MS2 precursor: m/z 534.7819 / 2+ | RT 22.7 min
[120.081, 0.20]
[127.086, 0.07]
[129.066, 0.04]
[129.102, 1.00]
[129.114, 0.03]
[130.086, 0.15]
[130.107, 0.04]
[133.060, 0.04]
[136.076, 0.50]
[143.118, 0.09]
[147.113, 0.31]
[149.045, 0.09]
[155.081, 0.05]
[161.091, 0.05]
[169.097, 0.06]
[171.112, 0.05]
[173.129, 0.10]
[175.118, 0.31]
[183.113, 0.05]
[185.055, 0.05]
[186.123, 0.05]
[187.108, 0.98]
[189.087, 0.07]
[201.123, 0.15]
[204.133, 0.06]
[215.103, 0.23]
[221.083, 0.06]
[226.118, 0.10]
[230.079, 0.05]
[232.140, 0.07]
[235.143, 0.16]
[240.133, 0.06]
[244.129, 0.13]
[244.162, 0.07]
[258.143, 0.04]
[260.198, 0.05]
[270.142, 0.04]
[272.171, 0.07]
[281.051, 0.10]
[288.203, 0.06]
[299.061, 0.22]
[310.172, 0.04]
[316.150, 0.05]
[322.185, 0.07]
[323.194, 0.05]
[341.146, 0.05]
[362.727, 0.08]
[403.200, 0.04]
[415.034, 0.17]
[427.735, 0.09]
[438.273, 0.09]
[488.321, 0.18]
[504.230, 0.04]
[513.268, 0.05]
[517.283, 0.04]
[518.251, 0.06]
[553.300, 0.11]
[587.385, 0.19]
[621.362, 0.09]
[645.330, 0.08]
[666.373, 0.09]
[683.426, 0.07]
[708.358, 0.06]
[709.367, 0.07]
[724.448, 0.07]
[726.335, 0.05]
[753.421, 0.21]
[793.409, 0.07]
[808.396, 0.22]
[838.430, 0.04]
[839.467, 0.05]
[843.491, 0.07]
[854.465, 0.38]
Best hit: DVTSIDKYK, confident
Modifications: none | Monoisotopic mass: 1067.5499 Da | Cleavages seen: 7 of 8 | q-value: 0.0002 | Precursor neutral mass: 1067.549 Da | Residues the ladder does not order: D1-V2
Explained peaks:
ion	m/z
y1+	147.113
y2+	310.172
y3+	438.273
y4+	553.300
y5+	666.373
y6+	753.421
y7+	854.465
y7++	427.735
b2+	215.103
b3+	316.150
y1-H2O+	129.102
y1-NH3+	130.086
a2+	187.108
imm Y	136.076
y1-H2O+ iso1	130.107

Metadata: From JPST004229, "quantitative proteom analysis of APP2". The sample was sourced from Arabidopsis thaliana. The digestion used trypsin. These are HCD spectra acquired on Orbitrap Exploris 480.